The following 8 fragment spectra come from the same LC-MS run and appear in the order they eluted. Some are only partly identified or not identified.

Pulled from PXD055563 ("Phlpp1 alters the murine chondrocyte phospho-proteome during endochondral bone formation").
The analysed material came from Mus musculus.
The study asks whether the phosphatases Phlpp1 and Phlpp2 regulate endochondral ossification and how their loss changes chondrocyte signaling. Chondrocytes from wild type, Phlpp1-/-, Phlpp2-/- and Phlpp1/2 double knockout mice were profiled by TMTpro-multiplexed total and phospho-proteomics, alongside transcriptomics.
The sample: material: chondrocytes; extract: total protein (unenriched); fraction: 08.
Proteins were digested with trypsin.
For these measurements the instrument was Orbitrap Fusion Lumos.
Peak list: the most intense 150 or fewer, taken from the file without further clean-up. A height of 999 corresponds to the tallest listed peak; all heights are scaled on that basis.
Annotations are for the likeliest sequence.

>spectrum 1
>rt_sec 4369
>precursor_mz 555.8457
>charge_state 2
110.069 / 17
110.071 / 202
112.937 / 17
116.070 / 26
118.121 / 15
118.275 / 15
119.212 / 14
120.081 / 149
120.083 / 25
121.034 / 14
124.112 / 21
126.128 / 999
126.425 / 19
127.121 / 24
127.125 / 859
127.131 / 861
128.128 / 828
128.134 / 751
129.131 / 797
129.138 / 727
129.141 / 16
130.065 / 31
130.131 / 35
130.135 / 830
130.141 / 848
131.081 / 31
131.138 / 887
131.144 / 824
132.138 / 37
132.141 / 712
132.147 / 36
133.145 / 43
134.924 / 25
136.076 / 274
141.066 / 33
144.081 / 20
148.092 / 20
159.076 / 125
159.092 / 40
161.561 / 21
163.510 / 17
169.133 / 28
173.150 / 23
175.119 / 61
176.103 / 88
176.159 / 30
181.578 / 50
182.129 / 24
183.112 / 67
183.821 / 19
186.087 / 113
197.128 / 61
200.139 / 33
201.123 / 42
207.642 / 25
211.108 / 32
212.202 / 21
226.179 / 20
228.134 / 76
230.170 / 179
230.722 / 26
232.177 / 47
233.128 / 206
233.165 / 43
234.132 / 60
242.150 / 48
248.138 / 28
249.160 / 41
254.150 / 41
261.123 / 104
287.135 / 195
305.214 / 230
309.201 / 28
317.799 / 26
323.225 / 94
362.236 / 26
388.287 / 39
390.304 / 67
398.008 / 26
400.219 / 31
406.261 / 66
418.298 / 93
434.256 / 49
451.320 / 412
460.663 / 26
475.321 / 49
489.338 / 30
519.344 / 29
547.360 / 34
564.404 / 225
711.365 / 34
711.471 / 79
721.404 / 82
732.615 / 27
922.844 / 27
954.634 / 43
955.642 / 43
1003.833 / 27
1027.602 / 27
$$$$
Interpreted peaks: y1+ = 451.320, y2+ = 564.404, y3+ = 711.471, b2+ = 159.076, b3+ = 287.135, b4+ = 400.219, b2-H2O+ = 141.066, imm F = 120.081, whole tag = 305.214, reporter = 126.128, reporter = 127.121, reporter = 127.125, reporter = 127.131, reporter = 128.128, reporter = 128.134, reporter = 129.131, reporter = 129.138, reporter = 129.141, reporter = 130.131, reporter = 130.135, reporter = 130.141, reporter = 131.138, reporter = 131.144, reporter = 132.138, reporter = 132.141, reporter = 132.147, reporter = 133.145
Ranking: {"TGQLFLK[+304.2071]": 0.95}

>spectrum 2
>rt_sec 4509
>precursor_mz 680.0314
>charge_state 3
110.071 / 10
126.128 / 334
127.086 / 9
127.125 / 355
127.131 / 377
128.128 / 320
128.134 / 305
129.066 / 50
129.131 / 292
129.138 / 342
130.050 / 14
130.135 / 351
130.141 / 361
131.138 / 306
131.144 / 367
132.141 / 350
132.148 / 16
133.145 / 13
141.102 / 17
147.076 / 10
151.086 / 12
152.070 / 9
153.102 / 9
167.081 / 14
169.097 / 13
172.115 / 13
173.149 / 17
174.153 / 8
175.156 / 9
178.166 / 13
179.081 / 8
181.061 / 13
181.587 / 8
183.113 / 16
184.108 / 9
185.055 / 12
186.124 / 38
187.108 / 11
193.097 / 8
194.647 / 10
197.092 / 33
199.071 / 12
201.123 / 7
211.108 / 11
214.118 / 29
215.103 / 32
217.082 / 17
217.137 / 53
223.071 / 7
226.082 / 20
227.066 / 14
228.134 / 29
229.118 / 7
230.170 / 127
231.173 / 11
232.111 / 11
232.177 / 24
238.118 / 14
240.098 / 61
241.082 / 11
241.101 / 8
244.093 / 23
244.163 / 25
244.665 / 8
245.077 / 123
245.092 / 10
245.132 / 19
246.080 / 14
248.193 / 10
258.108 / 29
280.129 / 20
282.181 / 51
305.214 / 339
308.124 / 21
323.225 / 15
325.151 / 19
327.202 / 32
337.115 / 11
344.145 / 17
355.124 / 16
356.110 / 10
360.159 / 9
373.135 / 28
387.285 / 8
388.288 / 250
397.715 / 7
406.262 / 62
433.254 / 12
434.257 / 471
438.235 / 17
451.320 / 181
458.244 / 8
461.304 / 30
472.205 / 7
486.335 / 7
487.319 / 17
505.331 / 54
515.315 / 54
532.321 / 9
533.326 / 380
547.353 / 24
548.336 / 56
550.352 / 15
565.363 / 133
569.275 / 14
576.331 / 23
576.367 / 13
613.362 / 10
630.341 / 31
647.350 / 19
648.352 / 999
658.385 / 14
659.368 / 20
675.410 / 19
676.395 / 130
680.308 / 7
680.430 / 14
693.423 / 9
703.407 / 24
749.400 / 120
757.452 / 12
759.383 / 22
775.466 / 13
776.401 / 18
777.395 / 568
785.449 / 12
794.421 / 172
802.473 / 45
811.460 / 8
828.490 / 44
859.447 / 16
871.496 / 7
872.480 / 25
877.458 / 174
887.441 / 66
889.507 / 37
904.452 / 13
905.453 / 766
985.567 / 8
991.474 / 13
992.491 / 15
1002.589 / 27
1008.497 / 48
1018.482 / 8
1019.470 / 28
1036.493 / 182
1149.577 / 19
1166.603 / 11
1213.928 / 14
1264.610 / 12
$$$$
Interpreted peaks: y1+ = 451.320, y2+ = 565.363, y3+ = 676.395, y4+ = 775.466, y5+ = 889.507, y6+ = 1002.589, b1+ = 434.257, b2+ = 533.326, b3+ = 648.352, b4+ = 777.395, b5+ = 905.453, b6+ = 1036.493, b7+ = 1149.577, y2-H2O+ = 547.353, y2-NH3+ = 548.336, y3-H2O+ = 658.385, y3-NH3+ = 659.368, y4-H2O+ = 757.452, y5-NH3+ = 872.480, y6-NH3+ = 985.567, b2-H2O+ = 515.315, b3-H2O+ = 630.341, b4-H2O+ = 759.383, b5-H2O+ = 887.441, b6-H2O+ = 1018.482, b6-NH3+ = 1019.470, a1+ = 406.262, a2+ = 505.331, a4+ = 749.400, a5+ = 877.458, a6+ = 1008.497, internal-VQ[-17.0265]-CO = 183.113, internal-NV-CO = 186.124, internal-VD-CO = 187.108, internal-VQ[-17.0265] = 211.108, internal-NV = 214.118, internal-VD = 215.103, internal-DE-CO = 217.082, internal-ML-CO = 217.137, internal-Q[-17.0265]N = 226.082, internal-DE-H2O = 227.066, internal-LN = 228.134, internal-EQ-H2O = 240.098, internal-DE = 245.077, internal-ML = 245.132, internal-EQ = 258.108, internal-NVQ[-17.0265] = 325.151, internal-LNV = 327.202, internal-VDE = 344.145, internal-DEQ-H2O = 355.124, internal-DEQ = 373.135, internal-LNVQ[-17.0265] = 438.235, internal-MLNV = 458.244, internal-VDEQ = 472.205, whole tag = 305.214, reporter = 126.128, reporter = 127.125, reporter = 127.131, reporter = 128.128, reporter = 128.134, reporter = 129.131, reporter = 129.138, reporter = 130.135, reporter = 130.141, reporter = 131.138, reporter = 131.144, reporter = 132.141, reporter = 132.148, reporter = 133.145, internal-EQ-H2O M+1 = 241.101, internal-DE M+1 = 246.080
Ranking: {"[+304.2071]-EVDEQMLNVQ[-17.0265]NK[+304.2071]": 0.75}

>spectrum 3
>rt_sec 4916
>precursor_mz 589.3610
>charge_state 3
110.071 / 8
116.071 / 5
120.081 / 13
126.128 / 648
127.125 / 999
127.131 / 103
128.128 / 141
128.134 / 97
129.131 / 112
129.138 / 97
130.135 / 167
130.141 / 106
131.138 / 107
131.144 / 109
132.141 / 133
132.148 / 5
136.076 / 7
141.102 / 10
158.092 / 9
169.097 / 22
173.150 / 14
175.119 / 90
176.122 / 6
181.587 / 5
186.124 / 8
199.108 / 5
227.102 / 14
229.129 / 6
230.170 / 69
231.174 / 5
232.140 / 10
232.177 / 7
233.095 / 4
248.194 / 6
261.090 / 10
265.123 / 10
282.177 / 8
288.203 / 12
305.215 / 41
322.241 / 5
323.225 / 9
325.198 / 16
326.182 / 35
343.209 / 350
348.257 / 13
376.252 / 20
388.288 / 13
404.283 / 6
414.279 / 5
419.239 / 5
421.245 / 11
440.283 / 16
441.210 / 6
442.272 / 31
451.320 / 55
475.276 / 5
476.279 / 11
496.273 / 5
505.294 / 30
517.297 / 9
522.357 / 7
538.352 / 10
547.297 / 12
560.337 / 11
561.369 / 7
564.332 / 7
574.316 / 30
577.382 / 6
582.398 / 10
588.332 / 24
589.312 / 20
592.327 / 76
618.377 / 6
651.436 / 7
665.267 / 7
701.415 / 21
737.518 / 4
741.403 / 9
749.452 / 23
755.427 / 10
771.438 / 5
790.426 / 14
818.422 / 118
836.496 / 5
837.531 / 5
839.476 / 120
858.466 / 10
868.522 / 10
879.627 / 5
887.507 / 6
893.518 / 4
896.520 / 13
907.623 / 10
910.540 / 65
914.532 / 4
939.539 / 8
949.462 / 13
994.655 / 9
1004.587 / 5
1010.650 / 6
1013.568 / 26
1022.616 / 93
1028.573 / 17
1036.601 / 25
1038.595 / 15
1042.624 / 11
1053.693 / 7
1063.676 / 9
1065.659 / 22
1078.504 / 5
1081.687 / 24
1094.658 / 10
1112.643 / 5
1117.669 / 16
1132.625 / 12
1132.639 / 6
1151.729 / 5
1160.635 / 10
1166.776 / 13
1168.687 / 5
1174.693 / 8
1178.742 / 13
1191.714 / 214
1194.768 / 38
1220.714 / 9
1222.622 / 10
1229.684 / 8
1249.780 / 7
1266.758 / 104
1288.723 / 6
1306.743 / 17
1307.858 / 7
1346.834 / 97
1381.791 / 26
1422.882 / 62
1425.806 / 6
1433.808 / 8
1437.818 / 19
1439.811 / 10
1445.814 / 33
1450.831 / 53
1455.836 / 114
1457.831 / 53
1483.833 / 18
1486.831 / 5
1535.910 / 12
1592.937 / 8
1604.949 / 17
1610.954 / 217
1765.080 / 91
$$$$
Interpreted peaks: y1+ = 175.119, y3+ = 343.209, y7+ = 771.438, y8+ = 858.466, y10+ = 1028.573, b1+ = 737.518, b3+ = 907.623, b4+ = 994.655, b5+ = 1081.687, b6+ = 1194.768, b7+ = 1307.858, b8+ = 1422.882, y1-NH3+ = 158.092, y2-NH3+ = 229.129, y3-H2O+ = 325.198, y3-NH3+ = 326.182, y4-NH3+ = 441.210, b5-H2O+ = 1063.676, a3+ = 879.627, a5+ = 1053.693, a6+ = 1166.776, precursor+ = 1765.080, whole tag = 305.215, reporter = 126.128, reporter = 127.125, reporter = 127.131, reporter = 128.128, reporter = 128.134, reporter = 129.131, reporter = 129.138, reporter = 130.135, reporter = 130.141, reporter = 131.138, reporter = 131.144, reporter = 132.141, reporter = 132.148, y1+ M+1 = 176.122
Ranking: {"[+304.2071]-K[+304.2071]GLSSILDPAR with an M+1 precursor": 0.90}

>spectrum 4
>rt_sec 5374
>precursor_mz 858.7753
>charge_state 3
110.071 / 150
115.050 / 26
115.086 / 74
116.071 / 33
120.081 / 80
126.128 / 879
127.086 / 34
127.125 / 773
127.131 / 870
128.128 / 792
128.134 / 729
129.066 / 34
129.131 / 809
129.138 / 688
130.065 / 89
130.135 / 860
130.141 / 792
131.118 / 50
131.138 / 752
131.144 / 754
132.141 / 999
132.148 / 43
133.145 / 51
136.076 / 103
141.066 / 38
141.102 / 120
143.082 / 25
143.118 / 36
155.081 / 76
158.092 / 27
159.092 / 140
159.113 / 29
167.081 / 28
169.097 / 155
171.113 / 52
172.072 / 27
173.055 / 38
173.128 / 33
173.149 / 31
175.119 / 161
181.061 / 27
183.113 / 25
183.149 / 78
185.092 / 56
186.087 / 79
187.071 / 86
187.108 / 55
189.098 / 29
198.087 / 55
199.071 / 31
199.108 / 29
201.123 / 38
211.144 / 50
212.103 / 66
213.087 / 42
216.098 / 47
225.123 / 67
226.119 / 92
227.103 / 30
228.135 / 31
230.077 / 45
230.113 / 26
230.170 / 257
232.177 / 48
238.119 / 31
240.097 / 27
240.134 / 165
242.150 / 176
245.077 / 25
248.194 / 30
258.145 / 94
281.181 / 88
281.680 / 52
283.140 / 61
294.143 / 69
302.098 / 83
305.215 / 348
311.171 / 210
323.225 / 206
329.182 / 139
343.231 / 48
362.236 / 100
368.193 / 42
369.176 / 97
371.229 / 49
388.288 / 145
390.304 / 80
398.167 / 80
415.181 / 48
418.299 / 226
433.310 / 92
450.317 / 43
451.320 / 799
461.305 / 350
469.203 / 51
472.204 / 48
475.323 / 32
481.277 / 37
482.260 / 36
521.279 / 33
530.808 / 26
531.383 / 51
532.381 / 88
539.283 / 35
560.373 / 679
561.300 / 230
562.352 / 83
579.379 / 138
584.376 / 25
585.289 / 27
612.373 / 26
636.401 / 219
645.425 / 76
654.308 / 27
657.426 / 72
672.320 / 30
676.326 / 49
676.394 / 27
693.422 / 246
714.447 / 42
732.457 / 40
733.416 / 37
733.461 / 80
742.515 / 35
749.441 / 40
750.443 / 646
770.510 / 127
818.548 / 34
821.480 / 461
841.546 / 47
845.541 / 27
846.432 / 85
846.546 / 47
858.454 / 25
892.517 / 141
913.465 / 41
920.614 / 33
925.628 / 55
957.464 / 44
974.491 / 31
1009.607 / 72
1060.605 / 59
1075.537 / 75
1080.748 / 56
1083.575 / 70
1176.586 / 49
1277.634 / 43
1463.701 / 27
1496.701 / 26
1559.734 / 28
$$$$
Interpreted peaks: y1+ = 451.320, y2+ = 579.379, y3+ = 636.401, y4+ = 693.422, y5+ = 750.443, y6+ = 821.480, y7+ = 892.517, y9+ = 1060.605, y9++ = 530.808, b2+ = 242.150, b3+ = 329.182, b6+ = 612.373, b9+ = 913.465, y1-H2O+ = 433.310, y2-NH3+ = 562.352, y4-NH3+ = 676.394, y5-NH3+ = 733.416, b2-NH3+ = 225.123, b3-H2O+ = 311.171, b5-H2O+ = 481.277, b5-NH3+ = 482.260, b15-H2O+ = 1496.701, a6+ = 584.376, internal-GGG = 172.072, internal-AGG = 186.087, internal-GGP = 212.103, internal-GPA = 226.119, internal-GLG = 228.135, internal-DGG = 230.077, internal-PAA = 240.134, internal-SLG = 258.145, internal-GGPA = 283.140, internal-GED = 302.098, internal-PAAAG = 368.193, internal-SLGL = 371.229, internal-LGED = 415.181, imm W = 159.092, whole tag = 305.215, reporter = 126.128, reporter = 127.125, reporter = 127.131, reporter = 128.128, reporter = 128.134, reporter = 129.131, reporter = 129.138, reporter = 130.135, reporter = 130.141, reporter = 131.138, reporter = 131.144, reporter = 132.141, reporter = 132.148, reporter = 133.145
Ranking: {"IQSLGLGEDWSVDGGPAAAGGGQK[+304.2071]": 0.90}

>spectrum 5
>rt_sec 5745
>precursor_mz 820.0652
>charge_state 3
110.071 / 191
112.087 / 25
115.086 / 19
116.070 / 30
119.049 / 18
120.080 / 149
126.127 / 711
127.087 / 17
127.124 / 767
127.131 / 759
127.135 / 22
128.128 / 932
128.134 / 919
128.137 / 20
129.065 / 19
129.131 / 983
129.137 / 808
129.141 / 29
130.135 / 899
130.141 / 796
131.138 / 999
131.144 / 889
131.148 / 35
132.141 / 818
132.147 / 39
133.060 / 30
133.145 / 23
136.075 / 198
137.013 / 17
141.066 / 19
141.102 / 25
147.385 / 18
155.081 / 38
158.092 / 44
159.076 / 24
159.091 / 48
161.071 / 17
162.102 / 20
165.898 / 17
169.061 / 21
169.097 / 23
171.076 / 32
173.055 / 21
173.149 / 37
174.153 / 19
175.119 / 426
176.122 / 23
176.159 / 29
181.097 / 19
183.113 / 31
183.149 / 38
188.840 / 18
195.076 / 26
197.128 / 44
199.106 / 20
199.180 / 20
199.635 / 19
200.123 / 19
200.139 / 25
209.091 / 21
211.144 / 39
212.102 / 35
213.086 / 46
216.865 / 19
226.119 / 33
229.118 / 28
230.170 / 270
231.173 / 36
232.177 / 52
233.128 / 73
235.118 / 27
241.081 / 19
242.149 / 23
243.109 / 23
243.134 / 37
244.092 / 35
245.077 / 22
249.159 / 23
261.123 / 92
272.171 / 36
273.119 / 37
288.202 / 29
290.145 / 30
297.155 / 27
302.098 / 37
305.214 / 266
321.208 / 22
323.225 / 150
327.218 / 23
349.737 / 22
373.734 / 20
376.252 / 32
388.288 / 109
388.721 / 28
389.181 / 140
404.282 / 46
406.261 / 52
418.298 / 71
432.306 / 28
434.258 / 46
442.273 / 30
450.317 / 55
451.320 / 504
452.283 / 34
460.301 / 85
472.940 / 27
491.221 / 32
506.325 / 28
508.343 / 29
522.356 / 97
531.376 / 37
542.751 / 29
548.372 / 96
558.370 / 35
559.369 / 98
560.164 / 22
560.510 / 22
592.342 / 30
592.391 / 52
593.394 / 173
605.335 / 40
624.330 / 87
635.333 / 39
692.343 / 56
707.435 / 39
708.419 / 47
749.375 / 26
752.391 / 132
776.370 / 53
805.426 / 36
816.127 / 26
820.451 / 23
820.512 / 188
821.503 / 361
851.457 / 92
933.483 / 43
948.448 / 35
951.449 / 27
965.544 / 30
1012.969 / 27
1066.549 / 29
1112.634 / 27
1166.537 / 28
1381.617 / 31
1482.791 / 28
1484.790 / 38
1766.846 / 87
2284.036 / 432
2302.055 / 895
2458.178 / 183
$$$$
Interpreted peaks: y1+ = 175.119, y2+ = 290.145, y6+ = 776.370, y14+ = 1766.846, y15++ = 948.448, y16++ = 1012.969, b1+ = 434.258, b3+ = 692.343, b4+ = 805.426, b5+ = 933.483, y1-NH3+ = 158.092, y2-NH3+ = 273.119, a1+ = 406.261, precursor+ = 2458.178, imm R-NH3 = 112.087, whole tag = 305.214, reporter = 126.127, reporter = 127.124, reporter = 127.131, reporter = 127.135, reporter = 128.128, reporter = 128.134, reporter = 128.137, reporter = 129.131, reporter = 129.137, reporter = 129.141, reporter = 130.135, reporter = 130.141, reporter = 131.138, reporter = 131.144, reporter = 131.148, reporter = 132.141, reporter = 132.147, reporter = 133.145, y1+ M+1 = 176.122
Ranking: {"[+304.2071]-EEELQQTLQQEQNMLDR + a sodium ion in place of a proton (+21.982 Da) (site open)": 0.90}

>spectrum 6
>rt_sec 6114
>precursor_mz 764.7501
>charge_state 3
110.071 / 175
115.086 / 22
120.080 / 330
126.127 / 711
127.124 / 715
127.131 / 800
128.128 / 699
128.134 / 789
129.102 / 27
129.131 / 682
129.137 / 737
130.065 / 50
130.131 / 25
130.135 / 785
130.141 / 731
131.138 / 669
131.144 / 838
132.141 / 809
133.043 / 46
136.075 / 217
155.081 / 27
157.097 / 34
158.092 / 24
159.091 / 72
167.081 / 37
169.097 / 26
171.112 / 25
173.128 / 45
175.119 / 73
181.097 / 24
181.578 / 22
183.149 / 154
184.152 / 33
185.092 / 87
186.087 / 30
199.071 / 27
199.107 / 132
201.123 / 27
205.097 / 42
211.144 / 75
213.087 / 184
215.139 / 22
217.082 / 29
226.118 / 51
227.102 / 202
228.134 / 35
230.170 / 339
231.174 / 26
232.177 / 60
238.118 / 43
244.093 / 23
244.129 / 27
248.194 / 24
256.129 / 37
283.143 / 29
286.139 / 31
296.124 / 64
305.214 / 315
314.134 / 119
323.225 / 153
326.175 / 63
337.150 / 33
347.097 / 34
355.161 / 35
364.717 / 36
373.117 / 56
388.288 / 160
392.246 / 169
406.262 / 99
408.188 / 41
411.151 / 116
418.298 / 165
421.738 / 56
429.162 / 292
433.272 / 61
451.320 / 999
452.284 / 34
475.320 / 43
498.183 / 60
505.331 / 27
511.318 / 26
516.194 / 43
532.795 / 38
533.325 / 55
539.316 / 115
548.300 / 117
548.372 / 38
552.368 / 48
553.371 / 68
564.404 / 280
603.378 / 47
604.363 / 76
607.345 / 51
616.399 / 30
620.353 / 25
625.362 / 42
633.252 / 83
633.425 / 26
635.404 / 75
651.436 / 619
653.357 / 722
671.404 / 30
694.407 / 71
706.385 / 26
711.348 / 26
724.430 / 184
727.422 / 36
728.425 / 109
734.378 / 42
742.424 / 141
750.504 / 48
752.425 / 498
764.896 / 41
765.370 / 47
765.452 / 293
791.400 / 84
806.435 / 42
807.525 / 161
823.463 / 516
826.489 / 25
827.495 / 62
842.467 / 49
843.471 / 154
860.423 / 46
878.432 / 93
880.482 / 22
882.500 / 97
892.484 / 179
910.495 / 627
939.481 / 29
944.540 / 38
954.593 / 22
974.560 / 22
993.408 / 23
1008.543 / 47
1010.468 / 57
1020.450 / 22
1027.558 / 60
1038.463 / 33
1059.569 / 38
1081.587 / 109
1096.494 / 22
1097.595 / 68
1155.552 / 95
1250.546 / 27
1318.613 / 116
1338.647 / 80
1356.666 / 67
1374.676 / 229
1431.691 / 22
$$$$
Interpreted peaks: y1+ = 451.320, y2+ = 564.404, y3+ = 651.436, y4+ = 750.504, y5+ = 807.525, y6+ = 954.593, b1+ = 392.246, b2+ = 539.316, b3+ = 653.357, b4+ = 752.425, b5+ = 823.463, b6+ = 910.495, b10+ = 1338.647, y3-H2O+ = 633.425, b5-NH3+ = 806.435, b6-H2O+ = 892.484, a2+ = 511.318, a3+ = 625.362, a4+ = 724.430, a6+ = 882.500, internal-GV-CO = 129.102, internal-GV = 157.097, internal-SP-H2O = 167.081, internal-VA = 171.112, internal-SL-CO = 173.128, internal-SP = 185.092, internal-ES-H2O = 199.071, internal-PE-CO = 199.107, internal-SL = 201.123, internal-FG = 205.097, internal-ES = 217.082, internal-GVS-H2O = 226.118, internal-PE = 227.102, internal-ASP-H2O = 238.118, internal-GVS = 244.129, internal-ASP = 256.129, internal-SPE-H2O = 296.124, internal-SPE = 314.134, internal-PESD = 429.162, internal-PESDFG = 633.252, imm F = 120.080, whole tag = 305.214, reporter = 126.127, reporter = 127.124, reporter = 127.131, reporter = 128.128, reporter = 128.134, reporter = 129.131, reporter = 129.137, reporter = 130.131, reporter = 130.135, reporter = 130.141, reporter = 131.138, reporter = 131.144, reporter = 132.141
Ranking: {"[+304.2071]-SFNVASPESDFGVSLK[+304.2071]": 0.99}

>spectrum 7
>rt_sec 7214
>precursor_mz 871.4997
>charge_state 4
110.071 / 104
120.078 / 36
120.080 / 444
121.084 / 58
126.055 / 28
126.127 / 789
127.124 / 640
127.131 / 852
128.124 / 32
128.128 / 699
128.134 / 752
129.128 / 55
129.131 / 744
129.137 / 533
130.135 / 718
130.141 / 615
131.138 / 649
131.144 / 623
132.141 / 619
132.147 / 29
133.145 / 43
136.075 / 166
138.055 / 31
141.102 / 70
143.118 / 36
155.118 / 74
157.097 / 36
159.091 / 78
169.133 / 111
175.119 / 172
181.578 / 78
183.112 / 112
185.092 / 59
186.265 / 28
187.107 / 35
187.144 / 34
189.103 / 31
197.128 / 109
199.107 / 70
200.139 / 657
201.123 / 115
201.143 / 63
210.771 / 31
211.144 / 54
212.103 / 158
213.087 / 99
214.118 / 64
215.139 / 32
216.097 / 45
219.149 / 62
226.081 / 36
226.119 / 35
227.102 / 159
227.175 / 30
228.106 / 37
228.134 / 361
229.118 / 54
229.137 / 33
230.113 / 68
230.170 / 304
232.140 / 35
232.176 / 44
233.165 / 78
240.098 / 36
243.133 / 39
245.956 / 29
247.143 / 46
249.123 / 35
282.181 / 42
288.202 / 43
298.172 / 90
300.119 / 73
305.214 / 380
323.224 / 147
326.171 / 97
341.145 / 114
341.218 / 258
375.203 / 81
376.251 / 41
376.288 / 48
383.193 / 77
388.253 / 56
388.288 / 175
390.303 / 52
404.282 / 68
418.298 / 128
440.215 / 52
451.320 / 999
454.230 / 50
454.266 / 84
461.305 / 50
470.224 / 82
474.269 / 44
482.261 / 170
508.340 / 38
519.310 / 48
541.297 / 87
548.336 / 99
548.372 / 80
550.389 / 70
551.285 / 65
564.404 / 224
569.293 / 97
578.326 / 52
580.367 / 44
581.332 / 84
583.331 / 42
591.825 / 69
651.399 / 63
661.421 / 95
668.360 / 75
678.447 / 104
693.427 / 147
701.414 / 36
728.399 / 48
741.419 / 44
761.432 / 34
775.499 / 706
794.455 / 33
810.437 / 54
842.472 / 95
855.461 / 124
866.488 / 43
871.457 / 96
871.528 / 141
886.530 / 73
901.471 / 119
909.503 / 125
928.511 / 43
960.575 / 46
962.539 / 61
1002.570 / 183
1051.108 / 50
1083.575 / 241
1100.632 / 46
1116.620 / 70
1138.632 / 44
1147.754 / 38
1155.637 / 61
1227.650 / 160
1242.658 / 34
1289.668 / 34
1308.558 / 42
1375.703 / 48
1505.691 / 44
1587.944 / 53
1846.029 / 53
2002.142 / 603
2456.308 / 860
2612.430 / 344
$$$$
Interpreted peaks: y1+ = 451.320, y2+ = 564.404, y3+ = 678.447, y4+ = 775.499, y4++ = 388.253, y7+ = 1116.620, y12+ = 2002.142, y13++ = 1051.108, b2+ = 228.134, b3+ = 341.218, b8+ = 810.437, b9+ = 909.503, b11+ = 1155.637, y3-NH3+ = 661.421, y5-H2O+ = 886.530, a2+ = 200.139, internal-SPD = 300.119, internal-PDL = 326.171, internal-PEN = 341.145, internal-FLN = 375.203, internal-PDLG = 383.193, internal-NVPE = 440.215, internal-PENL = 454.230, internal-VFLN = 474.269, internal-PDLGV = 482.261, internal-PEPNI = 551.285, internal-PDLGVV = 581.332, imm F = 120.080, whole tag = 305.214, reporter = 126.127, reporter = 127.124, reporter = 127.131, reporter = 128.124, reporter = 128.128, reporter = 128.134, reporter = 129.128, reporter = 129.131, reporter = 129.137, reporter = 130.135, reporter = 130.141, reporter = 131.138, reporter = 131.144, reporter = 132.141, reporter = 132.147, reporter = 133.145, imm F M+1 = 121.084, a2+ M+1 = 201.143, b2+ M+1 = 229.137
Ranking: {"NLISPDLGVVFLNVPENLK[+304.2071]DPEPNIK[+304.2071]": 0.90}

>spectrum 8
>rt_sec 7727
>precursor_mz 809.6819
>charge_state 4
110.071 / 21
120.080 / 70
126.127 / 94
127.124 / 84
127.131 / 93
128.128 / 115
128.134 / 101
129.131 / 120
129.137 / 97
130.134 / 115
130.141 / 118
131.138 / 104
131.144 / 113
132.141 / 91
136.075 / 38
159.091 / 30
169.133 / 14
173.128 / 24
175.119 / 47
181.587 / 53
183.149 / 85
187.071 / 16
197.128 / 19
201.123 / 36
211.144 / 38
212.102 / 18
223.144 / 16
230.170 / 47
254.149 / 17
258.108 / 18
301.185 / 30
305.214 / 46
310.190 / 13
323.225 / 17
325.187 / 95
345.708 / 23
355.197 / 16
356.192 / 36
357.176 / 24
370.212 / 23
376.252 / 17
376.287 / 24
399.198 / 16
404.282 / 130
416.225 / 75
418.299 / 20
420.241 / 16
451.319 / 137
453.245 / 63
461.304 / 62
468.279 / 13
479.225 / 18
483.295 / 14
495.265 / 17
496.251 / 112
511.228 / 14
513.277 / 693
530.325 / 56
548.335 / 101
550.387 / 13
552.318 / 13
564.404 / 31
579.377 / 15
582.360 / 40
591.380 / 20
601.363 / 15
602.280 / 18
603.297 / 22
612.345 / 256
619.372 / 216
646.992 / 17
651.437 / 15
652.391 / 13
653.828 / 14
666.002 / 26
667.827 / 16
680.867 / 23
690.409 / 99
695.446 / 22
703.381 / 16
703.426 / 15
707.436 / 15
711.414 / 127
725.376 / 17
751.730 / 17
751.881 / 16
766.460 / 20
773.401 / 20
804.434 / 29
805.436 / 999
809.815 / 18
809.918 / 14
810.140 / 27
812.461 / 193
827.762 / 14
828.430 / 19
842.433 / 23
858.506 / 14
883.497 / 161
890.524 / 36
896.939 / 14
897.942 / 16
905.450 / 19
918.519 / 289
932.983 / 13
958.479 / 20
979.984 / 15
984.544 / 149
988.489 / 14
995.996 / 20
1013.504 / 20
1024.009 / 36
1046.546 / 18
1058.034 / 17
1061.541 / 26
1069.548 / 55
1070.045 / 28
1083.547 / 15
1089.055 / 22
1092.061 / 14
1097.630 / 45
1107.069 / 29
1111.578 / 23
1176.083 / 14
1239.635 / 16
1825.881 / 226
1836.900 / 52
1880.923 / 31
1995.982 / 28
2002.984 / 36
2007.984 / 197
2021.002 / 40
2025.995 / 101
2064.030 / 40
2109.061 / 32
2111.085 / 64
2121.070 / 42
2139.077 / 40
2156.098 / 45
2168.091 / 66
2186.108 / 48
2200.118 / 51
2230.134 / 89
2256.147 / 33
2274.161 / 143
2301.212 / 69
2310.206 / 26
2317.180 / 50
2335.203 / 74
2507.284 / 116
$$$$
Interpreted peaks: y1+ = 175.119, y4+ = 416.225, y5+ = 513.277, y6+ = 612.345, y7+ = 711.414, y8+ = 812.461, y9+ = 883.497, y10+ = 984.544, y11+ = 1097.630, y18+ = 1880.923, b1+ = 404.282, b2+ = 461.304, b3+ = 548.335, b4+ = 619.372, b5+ = 690.409, b6+ = 805.436, b7+ = 918.519, b15+ = 1825.881, b17+ = 2025.995, b18+ = 2139.077, y4-NH3+ = 399.198, y5-H2O+ = 495.265, y5-NH3+ = 496.251, b3-H2O+ = 530.325, b4-H2O+ = 601.363, b17-H2O+ = 2007.984, b18-H2O+ = 2121.070, b20-H2O+ = 2335.203, b22-H2O+ = 2507.284, a1+ = 376.287, a4+ = 591.380, a7+ = 890.524, a18+ = 2111.085, internal-VP-CO = 169.133, internal-IS-CO = 173.128, internal-IP-CO = 183.149, internal-AD = 187.071, internal-VP = 197.128, internal-IS = 201.123, internal-IP = 211.144, internal-AAD = 258.108, internal-PIN = 325.187, whole tag = 305.214, reporter = 126.127, reporter = 127.124, reporter = 127.131, reporter = 128.128, reporter = 128.134, reporter = 129.131, reporter = 129.137, reporter = 130.134, reporter = 130.141, reporter = 131.138, reporter = 131.144, reporter = 132.141
Ranking: {"[+304.2071]-VGSAADIPINISETDLSLLTATVVPPSGR and a calcium ion in place of two protons (+37.947 Da), position not fixed by the fragments": 0.90}